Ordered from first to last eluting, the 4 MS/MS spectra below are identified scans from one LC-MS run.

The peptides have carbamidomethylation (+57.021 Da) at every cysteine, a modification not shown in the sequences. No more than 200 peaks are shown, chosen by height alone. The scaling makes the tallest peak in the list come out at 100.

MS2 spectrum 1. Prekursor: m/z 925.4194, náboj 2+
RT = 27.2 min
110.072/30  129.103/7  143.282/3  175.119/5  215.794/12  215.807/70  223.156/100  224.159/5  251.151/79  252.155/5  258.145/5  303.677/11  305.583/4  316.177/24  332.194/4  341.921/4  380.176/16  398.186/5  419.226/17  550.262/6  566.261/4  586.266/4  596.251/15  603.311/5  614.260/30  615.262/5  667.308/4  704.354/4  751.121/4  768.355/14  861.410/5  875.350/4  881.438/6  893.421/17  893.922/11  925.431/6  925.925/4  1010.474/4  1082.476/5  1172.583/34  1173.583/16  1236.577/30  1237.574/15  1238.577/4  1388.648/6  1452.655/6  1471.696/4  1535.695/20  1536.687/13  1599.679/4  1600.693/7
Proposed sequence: HIM(+15.99)SEPEEITTM(+15.99)SGQK
Conf.: 0.99
Also possible: none in contention
Modifications: oxidation on M3 and oxidation on M12 | Elemental formula: C75H124N20O30S2 | Calculated monoisotopic mass: 1848.8234 Da | Precursor mass error: +0.5 ppm | Neutral mass: 1848.824 Da | Order not shown by the fragments: H1-I2, S4-E5, P6-E7, G14-K16
Fragment assignments: 332.19: y(3), 419.23: y(4), 566.26: y(5), 667.31: y(6), 768.36: y(7), 881.44: y(8), 1010.47: y(9), 1236.58: y(11), 1452.66: y(13), 1599.68: y(14), 251.15: b(2), 398.19: b(3), 614.26: b(5), 1082.48: b(9), 129.10: y(1)-H2O, 258.15: y(2)-NH3, 603.31: y(6)-CH4SO, 704.35: y(7)-CH4SO, 1172.58: y(11)-CH4SO, 1388.65: y(13)-CH4SO, 1535.70: y(14)-CH4SO, 380.18: b(3)-H2O, 550.26: b(5)-CH4SO, 596.25: b(5)-H2O, 223.16: a(2), 586.27: a(5), 893.42: p-CH4SO²⁺, 110.07: imm. H, 224.16: a(2) 13C, 252.16: b(2) 13C, 615.26: b(5) 13C, 893.92: p-CH4SO²⁺ 13C, 1173.58: y(11)-CH4SO 13C, 1237.57: y(11) 13C, 1238.58: y(11) 13C2, 1536.69: y(14)-CH4SO 13C, 1600.69: y(14) 13C

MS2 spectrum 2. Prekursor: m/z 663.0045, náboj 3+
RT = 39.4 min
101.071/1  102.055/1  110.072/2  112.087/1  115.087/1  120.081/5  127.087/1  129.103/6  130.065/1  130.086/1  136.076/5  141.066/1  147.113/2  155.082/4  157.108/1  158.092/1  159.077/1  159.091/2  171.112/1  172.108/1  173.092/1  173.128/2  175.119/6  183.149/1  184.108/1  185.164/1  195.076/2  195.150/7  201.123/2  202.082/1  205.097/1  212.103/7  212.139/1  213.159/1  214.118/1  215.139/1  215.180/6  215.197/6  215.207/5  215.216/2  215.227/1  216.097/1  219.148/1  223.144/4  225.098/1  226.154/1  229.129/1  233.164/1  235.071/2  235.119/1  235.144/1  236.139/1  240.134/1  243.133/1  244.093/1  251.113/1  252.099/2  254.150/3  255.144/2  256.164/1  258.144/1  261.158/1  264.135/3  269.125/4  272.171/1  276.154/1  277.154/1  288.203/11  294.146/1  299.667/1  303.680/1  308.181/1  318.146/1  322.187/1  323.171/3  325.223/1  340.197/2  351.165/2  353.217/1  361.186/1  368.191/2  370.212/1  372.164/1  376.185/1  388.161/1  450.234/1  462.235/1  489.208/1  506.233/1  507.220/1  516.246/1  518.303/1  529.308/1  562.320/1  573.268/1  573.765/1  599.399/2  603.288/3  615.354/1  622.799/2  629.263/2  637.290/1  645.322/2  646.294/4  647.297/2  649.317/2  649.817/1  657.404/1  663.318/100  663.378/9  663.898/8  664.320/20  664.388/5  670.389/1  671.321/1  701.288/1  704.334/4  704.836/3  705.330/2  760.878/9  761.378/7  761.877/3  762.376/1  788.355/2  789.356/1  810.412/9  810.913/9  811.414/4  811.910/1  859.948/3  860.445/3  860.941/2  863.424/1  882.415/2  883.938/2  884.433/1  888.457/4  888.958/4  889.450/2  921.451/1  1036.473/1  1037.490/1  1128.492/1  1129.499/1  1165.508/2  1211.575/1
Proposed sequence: NPGVVIYVNSRPCCVPR
Conf.: 0.99
Also possible: none in contention
Modifications: only the fixed ones | Elemental formula: C85H139N27O24S2 | Calculated monoisotopic mass: 1985.9928 Da | Precursor mass error: -0.6 ppm | Neutral mass: 1985.992 Da | Order not shown by the fragments: N1-P2, S10-R11, P12-V15
Fragment assignments: 175.12: y(1), 272.17: y(2), 788.36: y(6), 516.25: y(8)²⁺, 573.27: y(9)²⁺, 622.80: y(10)²⁺, 704.33: y(11)²⁺, 760.88: y(12)²⁺, 810.41: y(13)²⁺, 859.95: y(14)²⁺, 888.46: y(15)²⁺, 212.10: b(2), 269.13: b(3), 368.19: b(4), 157.11: y(1)-H2O, 158.09: y(1)-NH3, 255.14: y(2)-NH3, 195.08: b(2)-NH3, 251.11: b(3)-H2O, 252.10: b(3)-NH3, 351.17: b(4)-NH3, 450.23: b(5)-NH3, 184.11: a(2), 340.20: a(4), 254.15: int. PGV, 256.16: int. GVV, 353.22: int. PGVV, 112.09: imm. R-NH3, 136.08: imm. Y, 573.77: y(9)²⁺ 13C, 704.84: y(11)²⁺ 13C, 761.38: y(12)²⁺ 13C, 761.88: y(12)²⁺ 13C2, 762.38: y(12)²⁺ 13C3, 789.36: y(6) 13C, 810.91: y(13)²⁺ 13C, 811.41: y(13)²⁺ 13C2, 811.91: y(13)²⁺ 13C3, 860.45: y(14)²⁺ 13C, 860.94: y(14)²⁺ 13C2, 888.96: y(15)²⁺ 13C

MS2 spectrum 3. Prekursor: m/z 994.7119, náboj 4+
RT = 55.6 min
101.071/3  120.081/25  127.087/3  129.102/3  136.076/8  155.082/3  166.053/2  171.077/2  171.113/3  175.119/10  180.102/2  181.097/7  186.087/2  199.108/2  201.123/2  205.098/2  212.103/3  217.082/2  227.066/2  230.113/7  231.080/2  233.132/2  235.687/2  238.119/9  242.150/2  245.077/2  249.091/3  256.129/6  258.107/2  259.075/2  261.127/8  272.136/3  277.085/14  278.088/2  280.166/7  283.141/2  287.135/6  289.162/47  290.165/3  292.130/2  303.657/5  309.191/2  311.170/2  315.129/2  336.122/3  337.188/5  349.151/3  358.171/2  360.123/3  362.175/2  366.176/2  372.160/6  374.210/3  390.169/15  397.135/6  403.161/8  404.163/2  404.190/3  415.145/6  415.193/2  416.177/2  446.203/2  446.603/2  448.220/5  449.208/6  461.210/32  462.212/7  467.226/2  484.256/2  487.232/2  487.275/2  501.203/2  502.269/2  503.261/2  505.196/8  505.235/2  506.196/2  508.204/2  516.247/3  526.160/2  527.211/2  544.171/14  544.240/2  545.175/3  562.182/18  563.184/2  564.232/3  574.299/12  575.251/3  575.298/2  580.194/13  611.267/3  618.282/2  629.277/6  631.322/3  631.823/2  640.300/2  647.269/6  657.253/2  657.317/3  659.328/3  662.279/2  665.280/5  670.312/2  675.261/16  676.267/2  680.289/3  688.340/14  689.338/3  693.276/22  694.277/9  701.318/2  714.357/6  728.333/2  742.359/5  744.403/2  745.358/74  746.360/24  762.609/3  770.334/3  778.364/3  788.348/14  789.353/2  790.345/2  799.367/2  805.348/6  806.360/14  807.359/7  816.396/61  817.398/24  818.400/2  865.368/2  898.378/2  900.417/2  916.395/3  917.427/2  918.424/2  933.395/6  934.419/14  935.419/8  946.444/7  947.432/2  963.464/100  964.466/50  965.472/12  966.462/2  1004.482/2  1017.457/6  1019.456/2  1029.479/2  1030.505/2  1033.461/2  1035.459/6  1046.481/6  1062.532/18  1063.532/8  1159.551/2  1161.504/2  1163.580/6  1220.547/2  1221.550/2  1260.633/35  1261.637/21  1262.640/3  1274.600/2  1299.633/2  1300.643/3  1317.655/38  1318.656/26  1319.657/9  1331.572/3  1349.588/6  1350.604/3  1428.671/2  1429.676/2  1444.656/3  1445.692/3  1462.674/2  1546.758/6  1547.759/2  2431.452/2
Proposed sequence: EDSTM(+15.99)ILQTGQEIM(+15.99)ELDTSGFATQGPTVFAGNIGDNR
Conf.: 0.99
Also possible: none in contention
Modifications: oxidation on M5 and oxidation on M14 | Elemental formula: C166H263N45O64S2 | Calculated monoisotopic mass: 3974.8150 Da | Precursor mass error: +0.9 ppm | Neutral mass: 3974.818 Da | Order not shown by the fragments: E1-D2, S3-M5, G10-Q11, M14-A22, T23-Q24
Fragment assignments: 175.12: y(1), 289.16: y(2), 404.19: y(3), 461.21: y(4), 574.30: y(5), 688.34: y(6), 745.36: y(7), 816.40: y(8), 963.46: y(9), 1062.53: y(10), 1163.58: y(11), 1260.63: y(12), 1317.66: y(13), 659.33: y(13)²⁺, 1546.76: y(15), 245.08: b(2), 580.19: b(5), 693.28: b(6), 806.36: b(7), 934.42: b(8), 1035.46: b(9), 1220.55: b(11), 1349.59: b(12), 1462.67: b(13), 272.14: y(2)-NH3, 728.33: y(7)-NH3, 799.37: y(8)-NH3, 946.44: y(9)-NH3, 1299.63: y(13)-H2O, 714.36: y(14)-H2O²⁺, 227.07: b(2)-H2O, 415.15: b(4)-H2O, 562.18: b(5)-H2O, 629.28: b(6)-CH4SO, 675.26: b(6)-H2O, 742.36: b(7)-CH4SO, 788.35: b(7)-H2O, 1017.46: b(9)-H2O, 1331.57: b(12)-H2O, 1444.66: b(13)-H2O, 217.08: a(2), 665.28: a(6), 778.36: a(7), 127.09: int. GP-CO, 155.08: int. GP, 171.11: int. IG, 181.10: int. PT-H2O, 186.09: int. GQ, 199.11: int. PT, 201.12: int. TV, 205.10: int. GF, 212.10: int. QT-H2O, 230.11: int. QT, 231.08: int. TM(+15.99)-H2O, 233.13: int. M(+15.99)I-CO, 238.12: int. GPT-H2O, 242.15: int. LQ, 249.09: int. TM(+15.99), 256.13: int. GPT, 258.11: int. QE, 259.08: int. M(+15.99)E-H2O, 261.13: int. M(+15.99)I, 277.09: int. M(+15.99)E, 283.14: int. QGP, 287.14: int. QTG, 292.13: int. SGF, 315.13: int. GQE, 336.12: int. STM(+15.99), 358.17: int. ATQG, 362.18: int. TM(+15.99)I, 372.16: int. EIM(+15.99)-H2O, 374.21: int. M(+15.99)IL, 390.17: int. EIM(+15.99), 415.19: int. QTGQ, 416.18: int. TGQE, 448.22: int. FATQ, 449.21: int. STM(+15.99)I, 502.27: int. M(+15.99)ILQ, 505.20: int. M(+15.99)ELD, 101.07: imm. Q, 120.08: imm. F, 278.09: int. M(+15.99)E 13C, 290.17: y(2) 13C, 462.21: y(4) 13C, 506.20: int. M(+15.99)ELD 13C, 563.18: b(5)-H2O 13C, 575.30: y(5) 13C, 676.27: b(6)-H2O 13C, 689.34: y(6) 13C, 694.28: b(6) 13C, 746.36: y(7) 13C, 789.35: b(7)-H2O 13C, 807.36: b(7) 13C, 817.40: y(8) 13C, 818.40: y(8) 13C2, 935.42: b(8) 13C, 964.47: y(9) 13C, 965.47: y(9) 13C2, 1063.53: y(10) 13C, 1221.55: b(11) 13C, 1261.64: y(12) 13C, 1262.64: y(12) 13C2, 1300.64: y(13)-H2O 13C, 1318.66: y(13) 13C, 1319.66: y(13) 13C2, 1547.76: y(15) 13C

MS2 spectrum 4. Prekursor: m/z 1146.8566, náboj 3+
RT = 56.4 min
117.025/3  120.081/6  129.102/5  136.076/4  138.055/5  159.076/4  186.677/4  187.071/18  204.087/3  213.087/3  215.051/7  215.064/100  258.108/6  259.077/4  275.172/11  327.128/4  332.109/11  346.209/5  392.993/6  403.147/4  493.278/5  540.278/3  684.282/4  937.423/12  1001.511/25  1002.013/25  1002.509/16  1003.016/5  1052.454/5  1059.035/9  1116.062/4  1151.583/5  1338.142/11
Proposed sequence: GEASEDLCEM(+15.99)ALDPELLLLRDDGEEEFAGAK
Conf.: 0.90
Also possible: none in contention
Modifications: oxidation on M10 | Elemental formula: C144H228N36O57S2 | Calculated monoisotopic mass: 3437.5490 Da | Precursor mass error: -0.3 ppm | Neutral mass: 3437.548 Da | Order not shown by the fragments: G1-E2, S4-D13, P14-D21, G23-E26, G29-K31
Fragment assignments: 275.17: y(3), 346.21: y(4), 493.28: y(5), 937.42: y(9), 1052.45: y(10), 1001.51: y(18)²⁺, 187.07: b(2), 258.11: b(3), 129.10: y(1)-H2O, 327.13: b(4)-H2O, 684.28: b(7)-H2O, 159.08: a(2), 332.11: int. SED, 403.15: int. ASED, 120.08: imm. F, 1002.01: y(18)²⁺ 13C, 1002.51: y(18)²⁺ 13C2, 1003.02: y(18)²⁺ 13C3

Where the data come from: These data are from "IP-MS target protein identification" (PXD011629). Conditions of this sample: material: SDS-PAGE gel band of immunoprecipitate; treatment: immunoprecipitation with monoclonal antibody; extract: antibody pull-down, in-gel digest. The peptides result from digestion with trypsin. For these spectra the fragmentation method was HCD.